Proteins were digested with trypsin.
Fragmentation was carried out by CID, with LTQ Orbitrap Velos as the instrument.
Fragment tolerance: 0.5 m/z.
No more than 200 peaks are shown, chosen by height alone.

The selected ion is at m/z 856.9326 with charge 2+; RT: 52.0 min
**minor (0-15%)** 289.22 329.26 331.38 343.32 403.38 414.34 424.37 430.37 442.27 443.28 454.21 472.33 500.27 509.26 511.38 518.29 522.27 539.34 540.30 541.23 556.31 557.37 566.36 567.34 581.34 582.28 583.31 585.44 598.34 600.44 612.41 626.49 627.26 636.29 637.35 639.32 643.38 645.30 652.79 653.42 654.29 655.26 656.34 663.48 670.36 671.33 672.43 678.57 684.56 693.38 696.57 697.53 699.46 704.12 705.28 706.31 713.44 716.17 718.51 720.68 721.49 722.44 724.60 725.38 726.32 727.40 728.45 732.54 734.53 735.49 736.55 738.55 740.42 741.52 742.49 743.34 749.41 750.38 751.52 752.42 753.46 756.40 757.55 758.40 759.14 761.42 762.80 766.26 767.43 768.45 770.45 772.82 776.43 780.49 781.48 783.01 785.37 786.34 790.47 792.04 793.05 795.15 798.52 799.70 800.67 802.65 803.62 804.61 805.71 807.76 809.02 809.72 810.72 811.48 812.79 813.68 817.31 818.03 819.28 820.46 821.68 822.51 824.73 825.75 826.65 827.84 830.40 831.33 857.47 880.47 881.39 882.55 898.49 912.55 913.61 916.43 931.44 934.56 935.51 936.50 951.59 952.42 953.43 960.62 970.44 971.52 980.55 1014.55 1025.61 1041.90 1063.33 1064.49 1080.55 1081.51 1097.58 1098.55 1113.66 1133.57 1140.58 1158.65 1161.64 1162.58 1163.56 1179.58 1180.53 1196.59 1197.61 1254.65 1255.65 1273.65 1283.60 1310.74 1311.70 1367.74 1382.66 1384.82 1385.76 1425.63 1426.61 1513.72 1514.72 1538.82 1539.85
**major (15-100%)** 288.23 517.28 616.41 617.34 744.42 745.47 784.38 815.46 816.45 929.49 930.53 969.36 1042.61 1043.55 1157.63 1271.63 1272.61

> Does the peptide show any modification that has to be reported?
No modification to report.

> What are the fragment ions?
[(288.23, "y2 +LR"), (517.28, "y4 +ND"), (616.41, "y5 +V"), (744.42, "y6 +Q"), (815.46, "y7 +A"), (929.49, "y8 +N"), (1042.61, "y9 +L"), (1157.63, "y10 +D"), (1271.63, "y11 +N"), (636.29, "y11²⁺"), (1384.82, "y12 +I"), (1513.72, "y13 +E"), (757.55, "y13²⁺"), (821.68, "y14²⁺ +Q"), (329.26, "b3 +AQE"), (442.27, "b4 +I"), (556.31, "b5 +N"), (671.33, "b6 +D"), (784.38, "b7 +L"), (898.49, "b8 +N"), (969.36, "b9 +A"), (1097.58, "b10 +Q"), (1196.59, "b11 +V"), (1310.74, "b12 +N"), (1425.63, "b13 +D"), (1538.82, "b14 +L"), (500.27, "y4-NH3"), (598.34, "y5-H2O"), (727.40, "y6-NH3"), (912.55, "y8-NH3"), (1140.58, "y10-NH3"), (1254.65, "y11-NH3"), (1367.74, "y12-NH3"), (539.34, "b5-NH3"), (654.29, "b6-NH3"), (767.43, "b7-NH3"), (880.47, "b8-H2O"), (881.39, "b8-NH3"), (952.42, "b9-NH3"), (1080.55, "b10-NH3"), (1179.58, "b11-NH3"), (518.29, "y4 iso1"), (617.34, "y5 iso1"), (672.43, "b6 iso1"), (728.45, "y6-NH3 iso1"), (745.47, "y6 iso1"), (768.45, "b7-NH3 iso1"), (785.37, "b7 iso1"), (816.45, "y7 iso1"), (882.55, "b8-NH3 iso1"), (913.61, "y8-NH3 iso1"), (930.53, "y8 iso1"), (953.43, "b9-NH3 iso1"), (970.44, "b9 iso1"), (1043.55, "y9 iso1"), (1081.51, "b10-NH3 iso1"), (1098.55, "b10 iso1"), (1158.65, "y10 iso1"), (1180.53, "b11-NH3 iso1"), (1197.61, "b11 iso1"), (1255.65, "y11-NH3 iso1"), (1272.61, "y11 iso1"), (1311.70, "b12 iso1"), (1385.76, "y12 iso1"), (1426.61, "b13 iso1"), (1514.72, "y13 iso1"), (1539.85, "b14 iso1")]

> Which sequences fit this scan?
AQEINDLNAQVNDLR, very strong

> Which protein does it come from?
Isoform 7 of Troponin I (wupA, P36188-8), residues 121 to 135.

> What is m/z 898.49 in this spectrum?
You are looking at b8 at m/z 898.49, which corresponds to the first 8 residues (AQEINDLN), charge 1+.

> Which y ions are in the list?
y2, y4, y5, y6, y7, y8, y9, y10, y11, y12, y13 and y14.